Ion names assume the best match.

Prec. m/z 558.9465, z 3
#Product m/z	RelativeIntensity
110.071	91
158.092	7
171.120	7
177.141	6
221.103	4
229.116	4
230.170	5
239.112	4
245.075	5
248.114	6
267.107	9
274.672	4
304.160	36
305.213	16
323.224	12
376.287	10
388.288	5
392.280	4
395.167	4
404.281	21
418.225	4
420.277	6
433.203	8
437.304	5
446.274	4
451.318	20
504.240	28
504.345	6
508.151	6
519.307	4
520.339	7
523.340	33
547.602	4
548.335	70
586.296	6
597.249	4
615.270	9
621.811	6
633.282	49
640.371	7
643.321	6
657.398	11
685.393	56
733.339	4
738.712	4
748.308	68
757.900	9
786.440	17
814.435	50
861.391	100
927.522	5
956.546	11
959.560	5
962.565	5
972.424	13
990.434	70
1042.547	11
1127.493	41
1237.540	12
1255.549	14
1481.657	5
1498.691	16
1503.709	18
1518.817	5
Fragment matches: none made
Possible peptides: unassigned

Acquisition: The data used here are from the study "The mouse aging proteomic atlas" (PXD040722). In terms of species, the sample is from Mus musculus. Recorded for this sample: strain: C57BL/6J; genotype: wild type; mixed in run: ages 6, 15, 24 and 30 months. Protease used: trypsin. Measurements were performed with Orbitrap Fusion Lumos as the instrument.